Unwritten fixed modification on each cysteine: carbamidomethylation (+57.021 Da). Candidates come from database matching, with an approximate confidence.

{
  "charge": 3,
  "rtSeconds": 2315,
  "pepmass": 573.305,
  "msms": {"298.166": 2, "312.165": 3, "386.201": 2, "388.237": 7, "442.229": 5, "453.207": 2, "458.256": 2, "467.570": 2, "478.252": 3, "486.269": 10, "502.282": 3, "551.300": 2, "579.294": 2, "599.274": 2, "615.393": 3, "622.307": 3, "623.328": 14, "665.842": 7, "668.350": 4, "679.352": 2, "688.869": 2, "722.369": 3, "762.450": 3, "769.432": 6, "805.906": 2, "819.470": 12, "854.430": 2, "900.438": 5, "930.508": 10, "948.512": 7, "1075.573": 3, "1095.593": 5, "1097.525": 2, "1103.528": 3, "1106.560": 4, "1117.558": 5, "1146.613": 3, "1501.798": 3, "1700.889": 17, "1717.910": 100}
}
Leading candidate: RLDTHFEGFINLGAK
Reliability: confident
PTMs: none | Monoisotopic mass: 1716.8948 Da | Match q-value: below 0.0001 | Protein: UDP-N-acetylglucosamine 1-carboxyvinyltransferase (murA, A0A1M5KM26) | Species: Flavobacterium johnsoniae | Order not fixed by the main ion series: R1-T4, I10-N11, G13-K15
Labelled peaks: [(1717.91, "parent"), (623.33, "b5"), (819.47, "y8"), (486.27, "b4"), (930.51, "y9-H2O"), (665.84, "b11++"), (948.51, "y9"), (1095.59, "y10"), (762.45, "y7"), (1103.53, "b9"), (312.17, "b5++"), (615.39, "y6"), (722.37, "b12++")]

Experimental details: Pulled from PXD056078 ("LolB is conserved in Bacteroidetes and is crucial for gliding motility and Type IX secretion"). Organism of origin: Flavobacterium johnsoniae. Protease: trypsin. The measurements were made on timsTOF Pro.